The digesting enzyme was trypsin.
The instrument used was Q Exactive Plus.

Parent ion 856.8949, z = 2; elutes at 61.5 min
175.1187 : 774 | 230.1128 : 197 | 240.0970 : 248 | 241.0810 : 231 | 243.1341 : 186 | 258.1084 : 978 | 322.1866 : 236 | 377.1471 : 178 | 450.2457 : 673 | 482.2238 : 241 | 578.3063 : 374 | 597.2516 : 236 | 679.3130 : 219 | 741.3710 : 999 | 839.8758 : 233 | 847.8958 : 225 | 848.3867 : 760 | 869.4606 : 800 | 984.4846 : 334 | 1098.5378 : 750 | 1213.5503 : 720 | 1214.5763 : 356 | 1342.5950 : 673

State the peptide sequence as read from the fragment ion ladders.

From precursor m/z 856.8949 and charge 2+, the neutral mass comes to 1711.775 Da.

y ions in order from the C-terminus, measured from water plus a proton (19.018):
y1 175.1187: +156.1009 = R
y2 322.1866: +147.0679 = F
y3 450.2457: +128.0591 = Q
y4 578.3063: +128.0606 = Q
y5 741.3710: +163.0647 = Y
y6 869.4606: +128.0896 = K
y7 984.4846: +115.0240 = D
y8 1098.5378: +114.0532 = N
y9 1213.5503: +115.0125 = D
y10 1342.5950: +129.0447 = E
Interval from the last y ion to the full peptide (MH+): 370.19 = a gap that this step does not resolve

That gives [370.19 Da]EDNDKYQQFR; these steps do not settle the rest.

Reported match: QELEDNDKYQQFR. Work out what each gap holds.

370.19 = QEL (calculated 370.185)
Its calculated mass is 1711.780 Da, and the precursor gives 1711.775.

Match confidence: firm
Fragment matches:
175.1187  y1
322.1866  y2
450.2457  y3
578.3063  y4
741.3710  y5
869.4606  y6
984.4846  y7
1098.5378  y8
1213.5503  y9
1342.5950  y10
258.1084  b2
240.0970  b2-H2O
241.0810  b2-NH3
482.2238  b4-H2O
597.2516  b5-H2O
230.1128  a2
847.8958  parent-H2O^2+
848.3867  parent-NH3^2+
243.1341  int(EL)